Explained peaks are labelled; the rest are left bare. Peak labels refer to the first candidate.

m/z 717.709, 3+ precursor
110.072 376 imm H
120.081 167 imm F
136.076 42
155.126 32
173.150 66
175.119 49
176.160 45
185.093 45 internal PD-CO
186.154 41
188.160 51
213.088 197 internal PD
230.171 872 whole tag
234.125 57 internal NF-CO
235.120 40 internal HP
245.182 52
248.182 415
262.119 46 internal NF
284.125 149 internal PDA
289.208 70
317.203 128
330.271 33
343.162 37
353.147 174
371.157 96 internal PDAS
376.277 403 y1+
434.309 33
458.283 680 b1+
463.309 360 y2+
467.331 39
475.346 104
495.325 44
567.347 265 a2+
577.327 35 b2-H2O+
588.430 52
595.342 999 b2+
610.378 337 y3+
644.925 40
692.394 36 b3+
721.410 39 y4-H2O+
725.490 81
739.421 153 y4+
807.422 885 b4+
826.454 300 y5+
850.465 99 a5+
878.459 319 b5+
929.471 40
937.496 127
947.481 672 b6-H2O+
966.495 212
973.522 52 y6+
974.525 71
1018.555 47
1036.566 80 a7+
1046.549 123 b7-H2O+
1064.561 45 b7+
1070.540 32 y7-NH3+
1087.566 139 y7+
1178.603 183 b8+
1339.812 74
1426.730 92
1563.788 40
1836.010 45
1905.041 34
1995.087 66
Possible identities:
* (tmt)-K(succ)HPDASVNFSEFSK(tmt) | 0.90
Calculated mass: 2150.1050 Da | Explained intensity: 77% | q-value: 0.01 | From protein: High mobility group protein B1 (HMGB1, P09429) | Protein's organism: Homo sapiens | Residues whose order the peaks leave open: S6-V7

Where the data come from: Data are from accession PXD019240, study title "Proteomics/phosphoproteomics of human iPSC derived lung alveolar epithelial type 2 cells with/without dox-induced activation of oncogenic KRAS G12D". In terms of species, the sample is from Homo sapiens. The sample: strain: iPSC line with NKX2-1 GFP and SFTPC tdTomato reporters; material: iPSC-derived alveolar epithelial type 2 cells; genotype: doxycycline-inducible KRAS G12D in AAVS1; extract: whole proteome; tmt mix: doxycycline vs vehicle. Protein digestion was performed with trypsin. MS used: Q Exactive HF-X. Fragment peaks have been charge-reduced to 1+ wherever their charge could be determined.